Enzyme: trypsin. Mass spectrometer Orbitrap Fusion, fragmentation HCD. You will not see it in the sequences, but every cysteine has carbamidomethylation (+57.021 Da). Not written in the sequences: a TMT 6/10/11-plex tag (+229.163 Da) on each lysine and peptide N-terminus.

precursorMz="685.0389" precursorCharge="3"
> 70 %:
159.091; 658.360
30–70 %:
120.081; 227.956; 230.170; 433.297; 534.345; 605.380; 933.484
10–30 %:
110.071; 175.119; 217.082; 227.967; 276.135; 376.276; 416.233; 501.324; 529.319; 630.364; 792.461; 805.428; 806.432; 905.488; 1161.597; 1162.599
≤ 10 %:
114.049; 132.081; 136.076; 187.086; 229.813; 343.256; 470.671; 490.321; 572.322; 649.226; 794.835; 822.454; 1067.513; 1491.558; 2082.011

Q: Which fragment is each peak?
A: 658.360 -> b_4 | 159.091 -> imm W | 534.345 -> y_3 | 120.081 -> imm F | 433.297 -> y_2 | 605.380 -> y_4 | 230.170 -> cleaved tag | 933.484 -> b_6 | 376.276 -> y_1 | 416.233 -> b_2 | 805.428 -> b_5 | 529.319 -> b_3 | 1162.599 -> b_8 iso1 | 501.324 -> a_3 | 905.488 -> a_6 | 276.135 -> internal FQ | 1161.597 -> b_8 | 630.364 -> a_4 | 217.082 -> internal DT

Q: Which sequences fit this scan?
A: EGLEFQLDTWATGK (0.99)

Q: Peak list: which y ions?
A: y1, y2, y3 and y4.

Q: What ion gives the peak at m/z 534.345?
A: The signal at m/z 534.345 is annotated y_3: the last 3 residues (TGK), charge 1+.